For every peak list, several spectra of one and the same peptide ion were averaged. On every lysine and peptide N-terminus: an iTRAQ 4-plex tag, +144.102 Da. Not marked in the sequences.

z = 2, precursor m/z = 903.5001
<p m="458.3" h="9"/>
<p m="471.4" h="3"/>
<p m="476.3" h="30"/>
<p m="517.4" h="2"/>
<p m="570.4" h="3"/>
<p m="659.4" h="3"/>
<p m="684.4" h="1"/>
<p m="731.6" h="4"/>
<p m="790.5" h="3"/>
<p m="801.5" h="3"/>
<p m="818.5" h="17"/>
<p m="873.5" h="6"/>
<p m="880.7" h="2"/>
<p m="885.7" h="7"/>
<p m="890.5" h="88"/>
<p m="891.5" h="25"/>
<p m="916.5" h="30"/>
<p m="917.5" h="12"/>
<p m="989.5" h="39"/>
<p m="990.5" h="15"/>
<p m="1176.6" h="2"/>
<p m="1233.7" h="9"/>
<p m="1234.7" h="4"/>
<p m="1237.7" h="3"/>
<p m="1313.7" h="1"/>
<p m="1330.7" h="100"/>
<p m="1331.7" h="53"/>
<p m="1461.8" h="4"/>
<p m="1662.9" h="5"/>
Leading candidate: ISMPIMVAPTAMQK
P(correct): 90%
Mods: only the fixed ones | Chemical formula: C74[13C]6H140N18[15N]2O20S3 | Calculated mass: 1804.9857 Da | Bonds covered: 5 of 13 | From protein: Glycolate oxidase 1 (GLO1, Q9LRR9) | Protein positions: 69-82 | Stretches of unproven order: I1-S2, I5-M6, A8-K14
Ions assigned:
890.5	y_7
989.5	y_8
1233.7	y_10
1330.7	y_11
1461.8	y_12
731.6	y_12 2+
476.3	b_3
916.5	b_7
801.5	y_6-H2O
873.5	y_7-NH3
1313.7	y_11-NH3
458.3	b_3-H2O
891.5	y_7 M+1
917.5	b_7 M+1
990.5	y_8 M+1
1234.7	y_10 M+1
1331.7	y_11 M+1

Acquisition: Taxonomy: Arabidopsis thaliana. Fragmented using CID. Fragment m/z values are accurate only to about 0.5.